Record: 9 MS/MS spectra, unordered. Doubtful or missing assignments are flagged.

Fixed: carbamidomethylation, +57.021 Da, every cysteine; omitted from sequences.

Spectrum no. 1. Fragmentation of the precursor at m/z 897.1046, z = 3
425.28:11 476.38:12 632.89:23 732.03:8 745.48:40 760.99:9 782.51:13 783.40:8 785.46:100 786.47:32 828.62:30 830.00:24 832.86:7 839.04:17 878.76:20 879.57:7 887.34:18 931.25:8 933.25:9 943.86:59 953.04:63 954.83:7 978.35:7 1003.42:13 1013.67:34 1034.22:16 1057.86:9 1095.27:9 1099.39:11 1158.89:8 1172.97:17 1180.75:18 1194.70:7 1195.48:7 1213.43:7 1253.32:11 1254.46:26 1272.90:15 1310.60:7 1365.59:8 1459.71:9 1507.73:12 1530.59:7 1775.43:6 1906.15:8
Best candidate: ES[+79.9663]LPLDLAHAFSDEADLPLVDTLK
Confidence: 45%
Competing matches: ESLPLDLAHAFS[+79.9663]DEADLPLVDTLK 45%
The doubt is over which residue is modified.
Fragment matches for the first candidate: 785.46 y7+; 953.04 b17++; 943.86 b17-H2O++; 1013.67 y9+; 786.47 y7+ isotope; 830.00 b15-H2O++; 887.34 b16-H2O++; 839.04 b15++; 476.38 y4+; 1507.73 b14-H3PO4+; 760.99 y21+++; 1057.86 b19++; 1310.60 y12-H2O+; 978.35 y18++

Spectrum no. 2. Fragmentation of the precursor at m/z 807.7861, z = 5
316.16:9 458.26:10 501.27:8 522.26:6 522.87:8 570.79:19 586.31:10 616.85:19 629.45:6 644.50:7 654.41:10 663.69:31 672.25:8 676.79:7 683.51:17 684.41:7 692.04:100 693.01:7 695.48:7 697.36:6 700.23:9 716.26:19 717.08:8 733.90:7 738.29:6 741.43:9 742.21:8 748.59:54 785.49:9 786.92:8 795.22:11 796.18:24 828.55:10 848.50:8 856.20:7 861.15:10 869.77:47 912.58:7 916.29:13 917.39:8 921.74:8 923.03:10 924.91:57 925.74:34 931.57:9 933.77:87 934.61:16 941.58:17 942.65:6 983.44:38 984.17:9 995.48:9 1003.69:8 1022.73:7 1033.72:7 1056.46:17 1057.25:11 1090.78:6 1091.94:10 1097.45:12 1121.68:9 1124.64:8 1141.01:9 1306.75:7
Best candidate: no confident match

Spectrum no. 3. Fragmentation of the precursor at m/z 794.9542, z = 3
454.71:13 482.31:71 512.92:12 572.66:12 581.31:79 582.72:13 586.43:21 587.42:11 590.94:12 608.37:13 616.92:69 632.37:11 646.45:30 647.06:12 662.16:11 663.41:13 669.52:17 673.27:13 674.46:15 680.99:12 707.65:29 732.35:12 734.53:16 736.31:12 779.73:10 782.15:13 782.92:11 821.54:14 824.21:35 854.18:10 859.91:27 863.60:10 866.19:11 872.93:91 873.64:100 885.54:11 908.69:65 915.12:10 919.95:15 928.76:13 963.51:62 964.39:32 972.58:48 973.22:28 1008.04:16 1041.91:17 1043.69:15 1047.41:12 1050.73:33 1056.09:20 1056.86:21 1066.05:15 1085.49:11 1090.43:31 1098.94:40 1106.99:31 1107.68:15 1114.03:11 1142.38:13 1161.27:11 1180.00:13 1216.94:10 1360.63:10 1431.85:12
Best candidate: no confident match

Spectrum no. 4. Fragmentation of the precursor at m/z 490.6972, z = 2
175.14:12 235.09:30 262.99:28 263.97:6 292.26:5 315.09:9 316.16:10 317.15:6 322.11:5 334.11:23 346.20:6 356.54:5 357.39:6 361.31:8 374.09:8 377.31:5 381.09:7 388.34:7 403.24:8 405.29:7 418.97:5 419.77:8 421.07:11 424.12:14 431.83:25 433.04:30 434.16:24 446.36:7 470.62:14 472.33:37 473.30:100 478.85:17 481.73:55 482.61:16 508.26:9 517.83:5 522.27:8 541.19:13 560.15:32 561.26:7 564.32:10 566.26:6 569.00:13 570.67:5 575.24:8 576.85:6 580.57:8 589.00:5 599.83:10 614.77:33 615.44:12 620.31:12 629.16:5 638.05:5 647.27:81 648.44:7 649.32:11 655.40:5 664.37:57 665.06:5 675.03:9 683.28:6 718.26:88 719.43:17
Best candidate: DFASFGT[+79.9663]R
Confidence: 90%
Elemental formula: C40H58N11O16P
Bonds covered: 5 of 7
Order not shown by the fragments: F5-T7
Fragment matches: 718.26 y6+; 647.27 y5+; 481.73 prec-H2O++; 560.15 y4+; 433.04 y7++; 235.09 a2+; 262.99 b2+; 334.11 b3+; 719.43 y6+ isotope; 620.31 y6-H3PO4+; 175.14 y1+; 421.07 b4+; 316.16 b3-H2O+; 315.09 y3-H3PO4+ or y5-H2O++; 561.26 y4+ isotope; 648.44 y5+ isotope; 629.16 y5-H2O+

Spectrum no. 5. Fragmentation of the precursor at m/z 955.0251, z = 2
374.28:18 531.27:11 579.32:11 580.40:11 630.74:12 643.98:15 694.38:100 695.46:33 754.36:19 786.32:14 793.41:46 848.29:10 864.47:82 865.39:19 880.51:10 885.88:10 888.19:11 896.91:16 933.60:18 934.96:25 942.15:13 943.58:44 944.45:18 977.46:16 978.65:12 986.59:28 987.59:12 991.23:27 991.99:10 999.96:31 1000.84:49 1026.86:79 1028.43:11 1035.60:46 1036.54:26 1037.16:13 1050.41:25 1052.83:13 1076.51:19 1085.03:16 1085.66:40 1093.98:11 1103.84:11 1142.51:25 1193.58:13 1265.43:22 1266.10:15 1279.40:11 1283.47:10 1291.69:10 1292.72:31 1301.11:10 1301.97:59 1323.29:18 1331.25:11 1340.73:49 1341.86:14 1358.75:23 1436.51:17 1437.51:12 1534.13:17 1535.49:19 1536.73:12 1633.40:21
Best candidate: unknown

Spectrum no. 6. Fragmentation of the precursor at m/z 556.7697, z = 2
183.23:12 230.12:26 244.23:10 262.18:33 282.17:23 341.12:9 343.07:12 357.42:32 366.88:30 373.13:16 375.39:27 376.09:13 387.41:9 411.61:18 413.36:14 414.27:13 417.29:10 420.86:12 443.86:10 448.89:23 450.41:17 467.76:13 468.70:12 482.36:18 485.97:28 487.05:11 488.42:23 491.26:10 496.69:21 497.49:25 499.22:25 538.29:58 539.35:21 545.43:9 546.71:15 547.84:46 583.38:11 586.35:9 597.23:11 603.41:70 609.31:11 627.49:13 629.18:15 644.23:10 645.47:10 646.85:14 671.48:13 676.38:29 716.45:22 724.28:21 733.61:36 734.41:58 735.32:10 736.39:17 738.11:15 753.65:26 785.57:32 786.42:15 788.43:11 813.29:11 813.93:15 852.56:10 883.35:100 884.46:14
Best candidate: TQS[+79.9663]LDLISR
Confidence: 80%
Competing matches: none of these 20%
Fragment matches: 883.35 y7+; 603.41 y5+; 547.84 prec-H2O++; 262.18 y2+; 785.57 y7-H3PO4+; 375.39 y3+; 230.12 b2+; 488.42 y4+; 716.45 y6+; 786.42 y7-H3PO4+ isotope; 884.46 y7+ isotope; 586.35 y5-NH3+

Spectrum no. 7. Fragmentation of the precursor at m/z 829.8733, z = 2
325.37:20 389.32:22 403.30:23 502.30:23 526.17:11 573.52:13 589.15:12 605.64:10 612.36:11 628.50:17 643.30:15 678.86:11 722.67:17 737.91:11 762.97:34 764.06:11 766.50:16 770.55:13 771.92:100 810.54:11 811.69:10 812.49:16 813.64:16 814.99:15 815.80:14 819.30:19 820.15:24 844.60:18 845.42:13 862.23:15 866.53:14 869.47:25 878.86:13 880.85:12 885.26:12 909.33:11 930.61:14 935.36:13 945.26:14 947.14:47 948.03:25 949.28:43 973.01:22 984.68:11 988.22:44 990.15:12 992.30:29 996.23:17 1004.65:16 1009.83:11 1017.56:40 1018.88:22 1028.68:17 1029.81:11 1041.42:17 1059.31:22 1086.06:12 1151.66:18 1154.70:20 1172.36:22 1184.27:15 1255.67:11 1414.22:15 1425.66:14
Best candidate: unknown

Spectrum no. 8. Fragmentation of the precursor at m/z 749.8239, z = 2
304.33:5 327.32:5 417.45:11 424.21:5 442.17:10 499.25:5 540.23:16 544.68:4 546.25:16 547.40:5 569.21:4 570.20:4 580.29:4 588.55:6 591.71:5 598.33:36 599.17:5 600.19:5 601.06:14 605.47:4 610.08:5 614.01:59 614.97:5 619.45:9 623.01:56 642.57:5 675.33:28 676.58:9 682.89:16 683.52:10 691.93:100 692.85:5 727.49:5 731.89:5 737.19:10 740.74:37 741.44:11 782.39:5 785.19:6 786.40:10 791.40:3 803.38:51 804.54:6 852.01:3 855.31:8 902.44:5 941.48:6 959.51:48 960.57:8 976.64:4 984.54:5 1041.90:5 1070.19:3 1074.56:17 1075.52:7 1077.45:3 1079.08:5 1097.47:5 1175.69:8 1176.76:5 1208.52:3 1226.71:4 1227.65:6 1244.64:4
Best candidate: no peptide assigned

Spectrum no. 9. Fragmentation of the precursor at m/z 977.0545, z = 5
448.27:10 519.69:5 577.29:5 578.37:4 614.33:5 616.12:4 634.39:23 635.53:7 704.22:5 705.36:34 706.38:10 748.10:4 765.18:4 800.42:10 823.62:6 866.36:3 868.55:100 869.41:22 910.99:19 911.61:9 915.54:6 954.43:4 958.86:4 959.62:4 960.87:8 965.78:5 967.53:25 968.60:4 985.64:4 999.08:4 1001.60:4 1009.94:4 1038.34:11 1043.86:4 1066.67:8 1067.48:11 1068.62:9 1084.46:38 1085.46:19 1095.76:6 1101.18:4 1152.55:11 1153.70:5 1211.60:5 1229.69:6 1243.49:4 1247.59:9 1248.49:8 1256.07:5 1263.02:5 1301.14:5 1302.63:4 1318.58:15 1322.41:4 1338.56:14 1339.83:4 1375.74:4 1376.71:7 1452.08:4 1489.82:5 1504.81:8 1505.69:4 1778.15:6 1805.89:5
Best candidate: unidentified

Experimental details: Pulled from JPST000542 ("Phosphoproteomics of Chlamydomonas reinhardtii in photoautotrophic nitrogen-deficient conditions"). The study asks which phosphorylation events depend on the kinase TAR1 in Chlamydomonas reinhardtii under photoautotrophic nitrogen-deficient conditions with air containing 5% CO2. Wild type, the tar1-1 mutant and a third line (C1, probably a complemented line) were sampled at 0, 0.5 and 6 h, with four replicates each, for phosphoproteomics. Digestion protease: trypsin. Instrument used: LTQ Orbitrap. Fragment tolerance: 0.5 m/z.